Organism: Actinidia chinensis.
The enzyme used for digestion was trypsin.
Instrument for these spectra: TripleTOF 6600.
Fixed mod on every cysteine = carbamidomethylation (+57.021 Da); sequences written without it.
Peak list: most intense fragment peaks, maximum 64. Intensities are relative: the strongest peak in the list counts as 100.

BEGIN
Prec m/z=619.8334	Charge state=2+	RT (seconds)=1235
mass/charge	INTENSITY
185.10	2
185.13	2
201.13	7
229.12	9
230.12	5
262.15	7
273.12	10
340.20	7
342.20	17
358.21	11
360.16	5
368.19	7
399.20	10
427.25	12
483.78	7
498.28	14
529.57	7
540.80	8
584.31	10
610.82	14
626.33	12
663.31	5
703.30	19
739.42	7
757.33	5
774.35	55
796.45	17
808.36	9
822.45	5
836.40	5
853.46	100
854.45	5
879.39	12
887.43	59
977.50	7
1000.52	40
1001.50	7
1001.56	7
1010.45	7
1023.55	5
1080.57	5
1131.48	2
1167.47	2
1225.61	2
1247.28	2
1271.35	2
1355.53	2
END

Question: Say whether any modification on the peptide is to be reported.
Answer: Negative.

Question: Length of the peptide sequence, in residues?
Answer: 13 residues in total.

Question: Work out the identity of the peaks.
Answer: y4 (498.28), y5 (626.33), y6 (739.42), y7 (796.45), y8 (853.46), y9++ (483.78), y10 (1023.55), y11++ (540.80), y12++ (584.31), b4 (273.12), b11 (977.50), b5-H2O (368.19), b10-H2O (822.45), p-H2O++ (610.82)

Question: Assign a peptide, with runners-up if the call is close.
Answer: ASGGIGGLQVHSR (99%)

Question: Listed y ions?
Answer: y4, y5, y6, y7, y8, y9, y10, y11 and y12.

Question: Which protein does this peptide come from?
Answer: L-ascorbate oxidase (CEY00_Acc32563, A0A2R6P8F5), residues 138 to 150.

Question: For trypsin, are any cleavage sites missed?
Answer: No.